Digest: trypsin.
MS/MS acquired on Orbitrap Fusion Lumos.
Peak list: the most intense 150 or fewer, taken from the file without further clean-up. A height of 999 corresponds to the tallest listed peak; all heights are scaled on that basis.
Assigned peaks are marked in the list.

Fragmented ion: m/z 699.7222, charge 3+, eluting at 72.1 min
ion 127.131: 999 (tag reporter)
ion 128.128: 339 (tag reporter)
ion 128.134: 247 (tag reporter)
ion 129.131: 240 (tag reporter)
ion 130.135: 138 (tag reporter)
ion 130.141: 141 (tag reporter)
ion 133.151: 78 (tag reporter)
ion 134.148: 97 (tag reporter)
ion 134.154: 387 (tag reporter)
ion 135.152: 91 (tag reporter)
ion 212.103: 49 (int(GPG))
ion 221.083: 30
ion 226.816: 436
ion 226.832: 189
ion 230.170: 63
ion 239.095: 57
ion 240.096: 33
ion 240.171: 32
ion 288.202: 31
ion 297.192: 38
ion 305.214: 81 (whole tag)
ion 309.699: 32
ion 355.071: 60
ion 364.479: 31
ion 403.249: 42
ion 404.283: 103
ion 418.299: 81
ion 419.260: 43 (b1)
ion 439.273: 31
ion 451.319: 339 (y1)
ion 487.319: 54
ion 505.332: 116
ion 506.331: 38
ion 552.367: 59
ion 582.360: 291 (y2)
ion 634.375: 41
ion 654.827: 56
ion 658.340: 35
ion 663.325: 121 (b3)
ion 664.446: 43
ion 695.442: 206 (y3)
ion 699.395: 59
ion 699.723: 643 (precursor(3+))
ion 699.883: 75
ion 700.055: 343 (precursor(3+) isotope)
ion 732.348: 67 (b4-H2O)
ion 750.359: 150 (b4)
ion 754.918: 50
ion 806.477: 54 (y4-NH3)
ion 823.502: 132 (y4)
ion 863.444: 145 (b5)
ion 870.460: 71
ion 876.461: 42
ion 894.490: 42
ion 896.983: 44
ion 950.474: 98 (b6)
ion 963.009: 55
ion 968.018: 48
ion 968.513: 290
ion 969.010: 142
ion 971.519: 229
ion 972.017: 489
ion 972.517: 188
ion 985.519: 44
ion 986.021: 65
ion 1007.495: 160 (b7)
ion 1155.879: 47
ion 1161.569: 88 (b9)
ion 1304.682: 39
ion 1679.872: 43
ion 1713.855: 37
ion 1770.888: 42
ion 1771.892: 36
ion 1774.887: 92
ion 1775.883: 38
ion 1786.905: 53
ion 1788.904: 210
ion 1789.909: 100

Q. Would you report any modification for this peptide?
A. Yes, the peptide has a TMTpro tag on the N-terminus and a TMTpro tag on K14.

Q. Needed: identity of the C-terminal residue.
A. Lysine, K.

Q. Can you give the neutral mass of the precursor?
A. That works out to 2096.145 Da: (m/z − 1.00728) × 3.

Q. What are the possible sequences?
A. (tmtpro)-NEDSISGPGIQLMK(tmtpro) (confidence 0.99)